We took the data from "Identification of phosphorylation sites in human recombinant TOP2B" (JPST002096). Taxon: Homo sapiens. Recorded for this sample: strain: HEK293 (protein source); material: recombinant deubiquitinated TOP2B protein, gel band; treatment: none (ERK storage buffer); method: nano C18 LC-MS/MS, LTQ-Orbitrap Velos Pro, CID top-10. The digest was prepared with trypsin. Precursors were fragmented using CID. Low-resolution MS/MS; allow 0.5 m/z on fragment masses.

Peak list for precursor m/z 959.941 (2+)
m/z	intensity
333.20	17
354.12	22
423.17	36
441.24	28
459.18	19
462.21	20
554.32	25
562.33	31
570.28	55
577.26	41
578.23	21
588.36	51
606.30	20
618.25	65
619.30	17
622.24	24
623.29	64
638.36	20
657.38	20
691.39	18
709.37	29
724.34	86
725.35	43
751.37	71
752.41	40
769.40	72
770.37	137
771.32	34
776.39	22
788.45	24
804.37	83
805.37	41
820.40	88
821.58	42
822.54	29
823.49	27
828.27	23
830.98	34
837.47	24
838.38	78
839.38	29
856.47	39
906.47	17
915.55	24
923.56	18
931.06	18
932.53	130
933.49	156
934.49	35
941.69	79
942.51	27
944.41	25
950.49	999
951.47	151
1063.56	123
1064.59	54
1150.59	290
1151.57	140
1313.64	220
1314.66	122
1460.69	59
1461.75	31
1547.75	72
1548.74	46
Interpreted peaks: 950.49 (y7); 1150.59 (y9); 1313.64 (y10); 933.49 (y7-NH3); 1151.57 (y9 isotope); 932.53 (y7-H2O); 1063.56 (y8); 1314.66 (y10 isotope); 724.34 (y5); 838.38 (b7-H2O); 769.40 (b6); 1547.75 (y12); 751.37 (b6-H2O); 1460.69 (y11); 1064.59 (y8 isotope); 588.36 (b5-H2O); 1548.74 (y12 isotope); 725.35 (y5 isotope); 577.26 (y4); 856.47 (b7); 934.49 (y7-NH3 isotope); 830.98 (y13^2+); 1461.75 (y11 isotope); 441.24 (b4-H2O); 354.12 (b3-H2O); 657.38 (y10^2+); 462.21 (y3); 606.30 (b5); 459.18 (b4); 333.20 (y2)
Candidate peptides:
1. Q(+0.98)ELSFYSIPEFDEWK (confidence 0.99)
Modified residues: deamidation on Q1
Elemental formula: C91H123N17O29
Matched intensity: 69%
Source protein: DNA topoisomerase 2-beta (TOP2B, Q02880)
Measured neutral mass: 1917.867 Da
Stretches of unproven order: Q1-E2, P9-E10, W14-K15